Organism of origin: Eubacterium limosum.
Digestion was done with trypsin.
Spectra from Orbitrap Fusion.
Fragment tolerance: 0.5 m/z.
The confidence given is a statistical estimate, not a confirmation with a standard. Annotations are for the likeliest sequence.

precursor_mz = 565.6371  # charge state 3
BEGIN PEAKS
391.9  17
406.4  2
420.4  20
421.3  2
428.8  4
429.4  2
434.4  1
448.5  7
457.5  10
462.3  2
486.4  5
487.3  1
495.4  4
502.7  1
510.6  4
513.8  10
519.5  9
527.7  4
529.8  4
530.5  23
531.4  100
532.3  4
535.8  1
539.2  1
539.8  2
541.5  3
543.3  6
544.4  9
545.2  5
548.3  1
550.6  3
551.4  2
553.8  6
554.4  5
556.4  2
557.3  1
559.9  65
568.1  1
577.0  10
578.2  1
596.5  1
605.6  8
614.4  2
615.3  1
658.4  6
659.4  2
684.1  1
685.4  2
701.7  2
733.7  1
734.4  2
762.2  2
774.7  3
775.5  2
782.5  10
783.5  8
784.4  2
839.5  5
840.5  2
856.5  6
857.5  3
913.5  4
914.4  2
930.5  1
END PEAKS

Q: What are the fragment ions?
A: 559.9 = precursor-H2O+++ | 420.4 = y(8)++ | 391.9 = y(7)++ | 782.5 = y(7)+ | 457.5 = b(9)++ | 577.0 = y(11)++ | 519.5 = y(10)++ | 856.5 = b(8)+ | 658.4 = b(6)+ | 543.3 = b(5)+ | 486.4 = y(4)+ | 839.5 = y(8)+ | 913.5 = b(9)+ | 428.8 = b(8)++ | 857.5 = b(8)+ isotope | 840.5 = y(8)+ isotope | 659.4 = b(6)+ isotope | 914.4 = b(9)+ isotope | 487.3 = y(4)+ isotope

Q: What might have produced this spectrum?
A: ATKELDPTGPAQPIEK
Match confidence: near certain

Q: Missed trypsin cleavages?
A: 1 left uncut: after K3.

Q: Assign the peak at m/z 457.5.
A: The ion b(9)++ accounts for m/z 457.5: the first 9 residues (ATKELDPTG), charge 2+.

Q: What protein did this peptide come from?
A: CO-methylating acetyl-CoA synthase (acsB, A0AAC9W319), residues 524 to 539 (not unique: other genes encoding it, 1).